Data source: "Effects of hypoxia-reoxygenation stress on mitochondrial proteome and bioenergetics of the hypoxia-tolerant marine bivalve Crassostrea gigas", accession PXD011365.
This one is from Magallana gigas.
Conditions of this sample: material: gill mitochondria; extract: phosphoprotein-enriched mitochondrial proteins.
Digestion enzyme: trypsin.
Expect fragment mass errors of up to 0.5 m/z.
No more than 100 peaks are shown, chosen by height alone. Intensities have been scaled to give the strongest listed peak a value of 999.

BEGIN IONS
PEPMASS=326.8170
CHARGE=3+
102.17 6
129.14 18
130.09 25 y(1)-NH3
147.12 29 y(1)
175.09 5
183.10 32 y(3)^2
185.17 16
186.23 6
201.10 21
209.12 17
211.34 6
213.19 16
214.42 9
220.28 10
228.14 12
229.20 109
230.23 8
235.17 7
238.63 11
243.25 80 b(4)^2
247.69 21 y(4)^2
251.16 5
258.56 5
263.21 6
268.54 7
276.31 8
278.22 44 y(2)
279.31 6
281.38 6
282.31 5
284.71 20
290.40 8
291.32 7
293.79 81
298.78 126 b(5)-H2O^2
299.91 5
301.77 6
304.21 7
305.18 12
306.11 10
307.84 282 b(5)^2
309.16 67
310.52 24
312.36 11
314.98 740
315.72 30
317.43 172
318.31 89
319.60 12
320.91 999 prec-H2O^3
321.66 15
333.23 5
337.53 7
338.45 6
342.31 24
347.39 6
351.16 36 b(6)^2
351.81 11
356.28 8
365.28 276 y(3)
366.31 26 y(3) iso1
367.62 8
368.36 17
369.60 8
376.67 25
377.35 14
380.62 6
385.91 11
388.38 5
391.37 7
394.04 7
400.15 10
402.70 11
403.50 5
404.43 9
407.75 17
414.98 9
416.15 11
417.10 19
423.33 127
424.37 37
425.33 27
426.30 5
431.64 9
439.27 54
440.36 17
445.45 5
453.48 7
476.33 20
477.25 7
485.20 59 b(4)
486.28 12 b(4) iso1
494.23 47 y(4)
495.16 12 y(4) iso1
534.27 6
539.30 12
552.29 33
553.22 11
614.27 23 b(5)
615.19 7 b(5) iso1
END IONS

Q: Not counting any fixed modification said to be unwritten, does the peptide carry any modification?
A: Modifications to report: none.

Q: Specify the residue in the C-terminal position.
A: Lysine, written K.

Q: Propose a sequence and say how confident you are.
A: AHFEESMK
Confidence in the match: very high, 99%
Runners-up: -

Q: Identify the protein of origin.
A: vesicle-fusing ATPase (CGI_10015152, K1PVA1), residues 732 to 739 (shared; other genes: 4).

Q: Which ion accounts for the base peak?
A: You are looking at prec-H2O^3 at m/z 320.91, which corresponds to the whole peptide after loss of water.